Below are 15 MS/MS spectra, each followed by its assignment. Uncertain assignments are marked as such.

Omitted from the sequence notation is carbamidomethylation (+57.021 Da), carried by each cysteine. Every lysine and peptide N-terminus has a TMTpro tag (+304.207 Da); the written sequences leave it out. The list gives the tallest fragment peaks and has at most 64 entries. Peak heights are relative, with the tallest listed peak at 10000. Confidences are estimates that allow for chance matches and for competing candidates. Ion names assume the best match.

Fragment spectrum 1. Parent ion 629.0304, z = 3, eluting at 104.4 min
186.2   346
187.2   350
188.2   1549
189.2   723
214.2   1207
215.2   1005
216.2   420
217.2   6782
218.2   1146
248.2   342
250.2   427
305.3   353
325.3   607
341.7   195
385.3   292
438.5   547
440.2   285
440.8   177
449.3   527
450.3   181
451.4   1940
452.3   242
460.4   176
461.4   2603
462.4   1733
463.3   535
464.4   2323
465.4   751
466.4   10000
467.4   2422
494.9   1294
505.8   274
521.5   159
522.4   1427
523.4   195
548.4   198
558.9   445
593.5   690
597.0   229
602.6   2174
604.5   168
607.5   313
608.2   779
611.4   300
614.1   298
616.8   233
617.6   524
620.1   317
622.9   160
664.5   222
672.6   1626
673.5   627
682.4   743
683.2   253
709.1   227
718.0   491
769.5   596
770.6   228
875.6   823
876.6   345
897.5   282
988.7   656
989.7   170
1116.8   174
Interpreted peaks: y1 = 451.4 | y2 = 522.4 | y4 = 769.5 | y4^2+ = 385.3 | y5 = 897.5 | y5^2+ = 449.3 | y6^2+ = 505.8 | b6 = 875.6 | b6^2+ = 438.5 | b7 = 988.7 | b7^2+ = 494.9 | b8 = 1116.8 | b8^2+ = 558.9 | b9^2+ = 602.6 | b11^2+ = 718.0 | y3-18 = 664.5 | b9-18^2+ = 593.5 | y1 M+1 = 452.3 | y2 M+1 = 523.4 | y4 M+1 = 770.6 | b6 M+1 = 876.6 | b7 M+1 = 989.7
ID: IEATGVIQSCAK
Reliability: confident
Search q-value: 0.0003

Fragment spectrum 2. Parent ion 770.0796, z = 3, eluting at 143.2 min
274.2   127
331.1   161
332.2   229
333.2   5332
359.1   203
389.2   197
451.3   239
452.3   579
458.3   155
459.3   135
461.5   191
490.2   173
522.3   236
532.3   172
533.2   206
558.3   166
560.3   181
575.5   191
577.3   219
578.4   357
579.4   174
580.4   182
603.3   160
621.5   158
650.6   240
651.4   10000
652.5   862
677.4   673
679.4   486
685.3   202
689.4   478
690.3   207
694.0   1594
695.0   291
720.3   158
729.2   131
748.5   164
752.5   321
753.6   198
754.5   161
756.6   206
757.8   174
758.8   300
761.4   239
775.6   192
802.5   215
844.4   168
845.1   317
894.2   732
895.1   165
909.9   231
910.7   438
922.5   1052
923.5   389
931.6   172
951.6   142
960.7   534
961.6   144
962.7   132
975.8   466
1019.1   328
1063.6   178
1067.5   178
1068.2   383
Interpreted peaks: y3 = 359.1 | y4 = 522.3 | y12^2+ = 694.0 | b2 = 533.2 | b5 = 922.5 | b13^2+ = 894.2 | b14^2+ = 975.8 | b15^2+ = 1019.1 | b5 M+1 = 923.5
ID: DLIEFPPDDIEVVYSPR
Reliability: probable
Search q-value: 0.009

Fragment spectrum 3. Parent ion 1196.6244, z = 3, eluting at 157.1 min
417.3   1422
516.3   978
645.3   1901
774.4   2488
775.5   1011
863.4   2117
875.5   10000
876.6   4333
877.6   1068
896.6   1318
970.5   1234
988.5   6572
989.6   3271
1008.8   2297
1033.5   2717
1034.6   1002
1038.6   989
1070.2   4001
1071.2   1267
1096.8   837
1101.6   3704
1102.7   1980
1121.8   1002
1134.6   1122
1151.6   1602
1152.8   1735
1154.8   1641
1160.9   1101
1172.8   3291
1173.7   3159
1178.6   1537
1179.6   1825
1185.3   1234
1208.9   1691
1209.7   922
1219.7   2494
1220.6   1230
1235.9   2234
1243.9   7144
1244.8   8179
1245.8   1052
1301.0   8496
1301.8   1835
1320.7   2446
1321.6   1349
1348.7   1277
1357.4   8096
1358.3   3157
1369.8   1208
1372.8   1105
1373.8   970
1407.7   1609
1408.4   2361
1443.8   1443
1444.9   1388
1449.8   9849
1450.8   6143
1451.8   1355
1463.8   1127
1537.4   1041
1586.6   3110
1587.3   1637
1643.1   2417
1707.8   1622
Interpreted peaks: y3 = 417.3 | y4 = 516.3 | y5 = 645.3 | y6 = 774.4 | y8 = 988.5 | y9 = 1101.6 | y10 = 1172.8 | y12 = 1372.8 | y13 = 1443.8 | y19^2+ = 1070.2 | y20^2+ = 1134.6 | y21^2+ = 1185.3 | b7 = 1033.5 | b9 = 1219.7 | b10 = 1320.7 | b11 = 1449.8 | b16^2+ = 1008.8 | b20^2+ = 1208.9 | b22^2+ = 1301.0 | b24^2+ = 1407.7 | b27^2+ = 1586.6 | b28^2+ = 1643.1 | b29^2+ = 1707.8 | y8-18 = 970.5 | y10-18 = 1154.8 | b5 or y7 = 875.5 | b21^2+ or y11 = 1243.9 | b23^2+ or y25^2+ = 1357.4 | y6 M+1 = 775.5 | y8 M+1 = 989.6 | b7 M+1 = 1034.6 | y9 M+1 = 1102.7 | b9 M+1 = 1220.6 | b10 M+1 = 1321.6 | y12 M+1 = 1373.8 | y13 M+1 = 1444.9 | b11 M+1 = 1450.8
ID: SPSWISASVTEPLEQVEAEAALLTEEVLER
Reliability: confident
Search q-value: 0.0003

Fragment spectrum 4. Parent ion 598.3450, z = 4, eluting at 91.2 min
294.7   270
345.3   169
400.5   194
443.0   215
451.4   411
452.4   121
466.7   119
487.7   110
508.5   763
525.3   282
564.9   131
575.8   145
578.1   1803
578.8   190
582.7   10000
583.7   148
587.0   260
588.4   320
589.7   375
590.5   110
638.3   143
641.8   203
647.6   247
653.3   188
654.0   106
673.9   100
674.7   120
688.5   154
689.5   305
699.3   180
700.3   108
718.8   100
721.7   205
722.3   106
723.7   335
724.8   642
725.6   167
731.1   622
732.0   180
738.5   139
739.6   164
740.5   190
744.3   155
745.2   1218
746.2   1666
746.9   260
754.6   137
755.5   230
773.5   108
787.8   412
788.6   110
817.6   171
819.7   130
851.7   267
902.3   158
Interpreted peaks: y1 = 451.4 | y2 = 588.4 | y2^2+ = 294.7 | y3 = 689.5 | b2^2+ = 443.0 | b3^2+ = 508.5 | b7^2+ = 731.1 | b8^2+ = 787.8 | b9^2+ = 851.7 | y10-18^2+ = 745.2
ID: FKMPSM(+15.99)NIQTHK
Reliability: likely
Could also be: FKM(+15.99)PSMNIQTHK (unlikely)
Too few site-determining ions to place the modification firmly.

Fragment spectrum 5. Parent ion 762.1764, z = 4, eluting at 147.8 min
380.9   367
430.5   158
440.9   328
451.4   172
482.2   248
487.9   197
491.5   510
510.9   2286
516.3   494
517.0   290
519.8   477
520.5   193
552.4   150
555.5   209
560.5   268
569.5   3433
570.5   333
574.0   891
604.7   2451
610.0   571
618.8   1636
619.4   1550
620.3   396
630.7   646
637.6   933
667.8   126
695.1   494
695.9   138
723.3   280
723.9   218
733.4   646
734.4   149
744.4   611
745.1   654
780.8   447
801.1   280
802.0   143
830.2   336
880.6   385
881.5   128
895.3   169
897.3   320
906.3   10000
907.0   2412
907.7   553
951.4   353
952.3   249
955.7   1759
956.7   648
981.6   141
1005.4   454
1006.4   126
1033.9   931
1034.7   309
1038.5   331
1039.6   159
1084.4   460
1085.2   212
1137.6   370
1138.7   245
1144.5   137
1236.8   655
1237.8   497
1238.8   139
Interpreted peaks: b4 = 733.4 | b5 = 880.6 | b7 = 1038.5 | b8 = 1137.6 | b8^2+ = 569.5 | b9 = 1236.8 | b9^2+ = 618.8 | b11^2+ = 723.9 | b13^2+ = 830.2 | b15^2+ = 951.4 | b4 M+1 = 734.4 | b5 M+1 = 881.5 | b7 M+1 = 1039.6 | b8 M+1 = 1138.7 | b9 M+1 = 1237.8
ID: GEELFTGVVPILVELDGDVNGHK
Reliability: probable
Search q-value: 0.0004

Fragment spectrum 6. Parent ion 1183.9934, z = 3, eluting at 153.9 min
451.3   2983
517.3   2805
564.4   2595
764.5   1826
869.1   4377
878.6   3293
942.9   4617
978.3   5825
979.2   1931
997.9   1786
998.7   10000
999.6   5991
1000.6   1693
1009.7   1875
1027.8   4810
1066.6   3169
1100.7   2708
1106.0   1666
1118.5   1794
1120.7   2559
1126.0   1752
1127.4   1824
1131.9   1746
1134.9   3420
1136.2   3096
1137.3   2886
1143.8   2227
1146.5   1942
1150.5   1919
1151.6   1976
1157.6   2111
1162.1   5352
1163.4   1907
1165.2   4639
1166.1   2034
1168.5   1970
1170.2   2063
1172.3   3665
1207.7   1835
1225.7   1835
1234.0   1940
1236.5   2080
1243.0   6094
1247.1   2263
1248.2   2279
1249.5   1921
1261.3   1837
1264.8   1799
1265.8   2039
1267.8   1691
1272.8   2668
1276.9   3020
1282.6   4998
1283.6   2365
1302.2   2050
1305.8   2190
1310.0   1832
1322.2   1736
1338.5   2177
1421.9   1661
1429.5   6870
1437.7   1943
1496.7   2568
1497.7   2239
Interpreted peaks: y1 = 451.3 | y2 = 564.4 | y4 = 764.5 | y5 = 878.6 | y6 = 1009.7 | y7 = 1066.6 | y9 = 1282.6 | y11 = 1496.7 | y22^2+ = 1276.9 | b2 = 517.3 | b7 = 998.7 | b12 = 1437.7 | b15^2+ = 869.1 | b16^2+ = 942.9 | b17^2+ = 978.3 | b18^2+ = 1027.8 | b20^2+ = 1134.9 | b22^2+ = 1243.0 | b26^2+ = 1429.5 | y22-18^2+ = 1267.8 | b7 M+1 = 999.6 | y9 M+1 = 1283.6 | y11 M+1 = 1497.7
ID: LVPLSAIPGSVVAEVFAVDVDTGMNAELK
Reliability: probable
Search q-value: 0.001

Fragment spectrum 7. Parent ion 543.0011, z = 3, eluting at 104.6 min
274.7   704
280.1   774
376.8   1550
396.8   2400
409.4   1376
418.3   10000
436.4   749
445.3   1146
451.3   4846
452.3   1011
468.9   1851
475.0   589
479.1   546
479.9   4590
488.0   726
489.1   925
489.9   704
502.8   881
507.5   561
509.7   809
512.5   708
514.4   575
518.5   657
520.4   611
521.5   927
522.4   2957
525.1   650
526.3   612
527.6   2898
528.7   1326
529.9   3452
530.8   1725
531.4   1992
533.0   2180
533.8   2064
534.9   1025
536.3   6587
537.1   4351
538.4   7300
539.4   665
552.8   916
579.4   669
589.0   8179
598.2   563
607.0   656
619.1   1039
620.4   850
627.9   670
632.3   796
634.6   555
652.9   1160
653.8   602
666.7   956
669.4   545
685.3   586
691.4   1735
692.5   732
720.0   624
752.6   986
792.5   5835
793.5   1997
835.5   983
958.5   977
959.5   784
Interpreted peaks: y1 = 451.3 | y2 = 538.4 | y5 = 835.5 | y5^2+ = 418.3 | y6^2+ = 468.9 | y7^2+ = 518.5 | b2 = 479.1 | b4 = 691.4 | b5 = 792.5 | b5^2+ = 396.8 | b6^2+ = 445.3 | b7^2+ = 489.1 | b9^2+ = 589.0 | y2-18 = 520.4 | y5-18^2+ = 409.4 | b7-18 = 958.5 | b7-18^2+ = 479.9 | b8-18^2+ = 536.3 | y1 M+1 = 452.3 | y2 M+1 = 539.4 | b4 M+1 = 692.5 | b5 M+1 = 793.5
ID: SSLVTPSISK
Reliability: confident
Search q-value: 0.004

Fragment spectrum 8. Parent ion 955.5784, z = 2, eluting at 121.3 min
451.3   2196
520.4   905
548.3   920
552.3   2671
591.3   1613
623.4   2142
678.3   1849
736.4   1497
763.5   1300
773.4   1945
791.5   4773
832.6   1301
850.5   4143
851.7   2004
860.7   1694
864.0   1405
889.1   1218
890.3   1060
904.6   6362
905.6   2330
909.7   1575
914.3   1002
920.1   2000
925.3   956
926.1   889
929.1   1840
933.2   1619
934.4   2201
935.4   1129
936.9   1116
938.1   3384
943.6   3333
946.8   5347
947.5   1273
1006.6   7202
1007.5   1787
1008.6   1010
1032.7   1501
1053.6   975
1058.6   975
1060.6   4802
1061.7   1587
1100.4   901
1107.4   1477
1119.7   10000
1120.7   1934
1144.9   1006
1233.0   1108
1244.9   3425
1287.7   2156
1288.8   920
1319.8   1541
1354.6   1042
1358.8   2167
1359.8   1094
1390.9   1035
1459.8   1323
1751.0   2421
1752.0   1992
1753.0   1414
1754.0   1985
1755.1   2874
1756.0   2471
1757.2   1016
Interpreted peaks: y1 = 451.3 | y2 = 552.3 | y3 = 623.4 | y4 = 736.4 | y5 = 850.5 | y7 = 1006.6 | y8 = 1119.7 | y10 = 1319.8 | y11 = 1390.9 | b2 = 520.4 | b3 = 591.3 | b4 = 678.3 | b5 = 791.5 | b6 = 904.6 | b8 = 1060.6 | b10 = 1287.7 | b11 = 1358.8 | b12 = 1459.8 | y5-18 = 832.6 | b5-18 = 773.4 | b7-18 = 943.6 | a5 = 763.5 | prec-18^2+ = 946.8 | y5 M+1 = 851.7 | b6 M+1 = 905.6 | y7 M+1 = 1007.5 | b8 M+1 = 1061.7 | y8 M+1 = 1120.7 | b10 M+1 = 1288.8 | b11 M+1 = 1359.8
ID: SQASIIGVNLATK
Reliability: confident
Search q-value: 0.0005

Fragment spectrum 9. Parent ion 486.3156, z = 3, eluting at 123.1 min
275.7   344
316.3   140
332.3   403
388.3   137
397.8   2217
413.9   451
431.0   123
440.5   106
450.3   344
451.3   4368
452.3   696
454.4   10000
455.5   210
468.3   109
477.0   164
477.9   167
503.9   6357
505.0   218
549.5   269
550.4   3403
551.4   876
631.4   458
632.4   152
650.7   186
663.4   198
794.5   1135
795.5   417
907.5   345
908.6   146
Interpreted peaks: y1 = 451.3 | y2 = 550.4 | y2^2+ = 275.7 | y3^2+ = 332.3 | y4^2+ = 413.9 | b3 = 631.4 | b4 = 794.5 | b4^2+ = 397.8 | b5 = 907.5 | b5^2+ = 454.4 | b6^2+ = 503.9 | y1 M+1 = 452.3 | y2 M+1 = 551.4 | b3 M+1 = 632.4 | b4 M+1 = 795.5 | b5 M+1 = 908.6
ID: VVQYLVK
Reliability: confident
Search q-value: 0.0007

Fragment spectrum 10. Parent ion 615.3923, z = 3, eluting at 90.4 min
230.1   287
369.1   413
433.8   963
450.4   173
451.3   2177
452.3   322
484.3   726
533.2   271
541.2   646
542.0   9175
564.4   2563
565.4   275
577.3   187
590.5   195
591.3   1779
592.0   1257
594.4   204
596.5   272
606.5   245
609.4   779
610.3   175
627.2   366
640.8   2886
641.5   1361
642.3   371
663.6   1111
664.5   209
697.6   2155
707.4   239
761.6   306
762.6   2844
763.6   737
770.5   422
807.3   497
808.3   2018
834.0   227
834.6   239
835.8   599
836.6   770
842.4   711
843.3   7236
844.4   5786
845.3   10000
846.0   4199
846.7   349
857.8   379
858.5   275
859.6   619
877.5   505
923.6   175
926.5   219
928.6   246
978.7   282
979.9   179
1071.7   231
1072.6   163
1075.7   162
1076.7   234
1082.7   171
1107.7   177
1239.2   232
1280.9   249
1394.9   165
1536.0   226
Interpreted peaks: y1 = 451.3 | y2 = 564.4 | y3 = 663.6 | y4 = 762.6 | y5 = 877.5 | y6 = 978.7 | y7 = 1107.7 | b2^2+ = 433.8 | b3^2+ = 484.3 | b4 = 1082.7 | b4^2+ = 542.0 | b5^2+ = 591.3 | b6 = 1280.9 | b6^2+ = 640.8 | b7^2+ = 697.6 | y5-18 = 859.6 | prec-18^3+ = 609.4 | y1 M+1 = 452.3 | y2 M+1 = 565.4 | y3 M+1 = 664.5 | y4 M+1 = 763.6
ID: KETDVVLK
Reliability: confident
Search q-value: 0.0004

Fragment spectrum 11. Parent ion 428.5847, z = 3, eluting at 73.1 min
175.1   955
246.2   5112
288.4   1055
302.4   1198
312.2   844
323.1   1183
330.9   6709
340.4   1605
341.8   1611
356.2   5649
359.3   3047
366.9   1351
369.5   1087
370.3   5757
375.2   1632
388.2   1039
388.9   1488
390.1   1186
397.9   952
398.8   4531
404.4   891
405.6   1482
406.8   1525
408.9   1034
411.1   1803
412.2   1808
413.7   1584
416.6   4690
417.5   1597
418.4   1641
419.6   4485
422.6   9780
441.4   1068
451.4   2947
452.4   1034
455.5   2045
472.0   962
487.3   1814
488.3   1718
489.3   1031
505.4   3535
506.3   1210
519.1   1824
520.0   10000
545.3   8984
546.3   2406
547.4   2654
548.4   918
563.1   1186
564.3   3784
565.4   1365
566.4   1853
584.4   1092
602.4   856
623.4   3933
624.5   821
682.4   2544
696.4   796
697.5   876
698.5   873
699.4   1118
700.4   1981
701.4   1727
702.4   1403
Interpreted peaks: y1 = 175.1 | y2 = 246.2 | y3 = 375.2 | y5 = 545.3 | y6 = 682.4 | y6^2+ = 341.8 | b1 = 418.4 | b2 = 505.4 | b3 = 602.4 | b4^2+ = 370.3 | b5^2+ = 398.8 | b6^2+ = 455.5 | b7^2+ = 520.0 | b2-18 = 487.3 | b3-18 = 584.4 | prec-18^3+ = 422.6 | b2 M+1 = 506.3 | y5 M+1 = 546.3
ID: ISPHGLEAR
Reliability: confident
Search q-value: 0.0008

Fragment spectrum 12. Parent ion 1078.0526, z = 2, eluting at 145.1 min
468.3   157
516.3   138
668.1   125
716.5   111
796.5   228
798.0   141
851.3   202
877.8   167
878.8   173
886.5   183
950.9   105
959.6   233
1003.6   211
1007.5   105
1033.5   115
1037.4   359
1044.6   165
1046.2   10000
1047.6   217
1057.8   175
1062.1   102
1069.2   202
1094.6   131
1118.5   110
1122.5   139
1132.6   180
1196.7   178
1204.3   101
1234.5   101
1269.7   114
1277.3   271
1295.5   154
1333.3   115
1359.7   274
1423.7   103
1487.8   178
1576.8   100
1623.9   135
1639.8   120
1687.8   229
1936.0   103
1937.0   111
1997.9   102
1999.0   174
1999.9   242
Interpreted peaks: y11 = 1359.7 | y14 = 1687.8 | b4 = 796.5 | b5 = 959.6 | b7 = 1269.7 | prec-18^2+ = 1069.2
ID: YSLQYYM(+15.99)GLAEELVR
Reliability: probable
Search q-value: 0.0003

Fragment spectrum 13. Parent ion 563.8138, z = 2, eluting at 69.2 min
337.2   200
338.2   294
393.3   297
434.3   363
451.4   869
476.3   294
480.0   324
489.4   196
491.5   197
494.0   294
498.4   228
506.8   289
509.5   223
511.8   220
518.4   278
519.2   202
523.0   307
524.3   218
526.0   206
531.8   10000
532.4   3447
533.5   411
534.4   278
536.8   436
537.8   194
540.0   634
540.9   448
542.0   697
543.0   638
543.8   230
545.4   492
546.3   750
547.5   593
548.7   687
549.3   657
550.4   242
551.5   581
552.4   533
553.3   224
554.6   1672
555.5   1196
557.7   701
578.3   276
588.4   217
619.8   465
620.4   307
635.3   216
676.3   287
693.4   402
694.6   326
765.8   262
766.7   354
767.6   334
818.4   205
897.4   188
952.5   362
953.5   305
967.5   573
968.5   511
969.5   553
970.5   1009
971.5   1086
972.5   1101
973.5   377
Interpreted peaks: y2 = 338.2 | y3 = 451.4 | y6 = 693.4 | b6 = 952.5 | prec-18^2+ = 554.6
ID: EGGQLYR
Reliability: probable
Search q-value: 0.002

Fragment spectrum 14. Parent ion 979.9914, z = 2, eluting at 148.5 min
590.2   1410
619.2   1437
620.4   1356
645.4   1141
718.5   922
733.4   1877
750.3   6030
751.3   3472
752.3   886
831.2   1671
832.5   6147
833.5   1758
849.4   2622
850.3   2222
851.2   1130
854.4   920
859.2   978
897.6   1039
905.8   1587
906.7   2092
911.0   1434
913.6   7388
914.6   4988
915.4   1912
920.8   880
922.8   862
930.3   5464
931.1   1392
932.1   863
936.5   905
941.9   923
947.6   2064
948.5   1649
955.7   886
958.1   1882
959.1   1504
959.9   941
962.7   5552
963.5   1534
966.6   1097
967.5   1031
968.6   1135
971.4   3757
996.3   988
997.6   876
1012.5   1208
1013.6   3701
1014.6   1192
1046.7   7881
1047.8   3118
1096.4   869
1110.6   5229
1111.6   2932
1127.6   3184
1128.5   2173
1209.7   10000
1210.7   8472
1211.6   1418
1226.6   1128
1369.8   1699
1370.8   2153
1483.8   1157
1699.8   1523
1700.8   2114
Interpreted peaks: y5 = 590.2 | y6 = 750.3 | y7 = 849.4 | y8 = 1012.5 | y9 = 1127.6 | y10 = 1226.6 | b3 = 620.4 | b4 = 733.4 | b5 = 832.5 | b6 = 947.6 | b7 = 1110.6 | b8 = 1209.7 | b9 = 1369.8 | b10 = 1483.8 | b12 = 1699.8 | prec-18^2+ = 971.4 | y6 M+1 = 751.3 | b5 M+1 = 833.5 | b7 M+1 = 1111.6 | y9 M+1 = 1128.5 | b8 M+1 = 1210.7
ID: VTDLVDYVCNSEQL
Reliability: confident
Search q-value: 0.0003

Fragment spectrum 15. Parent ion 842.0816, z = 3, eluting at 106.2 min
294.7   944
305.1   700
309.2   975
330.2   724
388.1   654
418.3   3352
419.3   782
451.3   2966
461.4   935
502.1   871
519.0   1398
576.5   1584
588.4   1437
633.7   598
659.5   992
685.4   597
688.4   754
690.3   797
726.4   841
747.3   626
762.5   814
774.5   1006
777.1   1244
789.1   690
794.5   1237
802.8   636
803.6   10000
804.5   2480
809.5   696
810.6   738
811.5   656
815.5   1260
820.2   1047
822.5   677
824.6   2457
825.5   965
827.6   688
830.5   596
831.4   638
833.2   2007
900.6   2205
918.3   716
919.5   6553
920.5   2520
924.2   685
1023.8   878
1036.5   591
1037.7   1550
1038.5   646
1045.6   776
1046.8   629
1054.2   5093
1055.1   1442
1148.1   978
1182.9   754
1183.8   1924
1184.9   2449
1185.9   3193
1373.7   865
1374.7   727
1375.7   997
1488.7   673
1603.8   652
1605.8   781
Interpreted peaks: y1 = 451.3 | y2 = 588.4 | y2^2+ = 294.7 | y3 = 659.5 | y3^2+ = 330.2 | y4 = 774.5 | y5^2+ = 461.4 | y6 = 1036.5 | y6^2+ = 519.0 | y7^2+ = 576.5 | y9^2+ = 690.3 | y11 = 1605.8 | y11^2+ = 803.6 | y15^2+ = 1054.2 | b1 = 418.3 | b5 = 919.5 | b9 = 1373.7 | b10 = 1488.7 | b11 = 1603.8 | b15^2+ = 1037.7 | y11-18^2+ = 794.5 | b1 M+1 = 419.3 | b5 M+1 = 920.5 | b9 M+1 = 1374.7
ID: LPCEDPELDDDFDAHK
Reliability: confident
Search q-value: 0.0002

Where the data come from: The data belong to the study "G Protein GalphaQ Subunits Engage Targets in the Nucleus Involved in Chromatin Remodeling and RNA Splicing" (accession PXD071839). Species of origin: Homo sapiens. Recorded for this sample: strain: HEK293A; material: cells; extract: streptavidin pulldown of biotinylated proteins; multiplexed conditions: Galphaq(Q209L)-TurboID, Galphaq(wild type)-TurboID, TurboID-CaaX control. The protein sample was treated with trypsin for digestion. Fragmentation was carried out by CID, with Orbitrap Fusion as the instrument. Expect fragment mass errors of up to 0.5 m/z.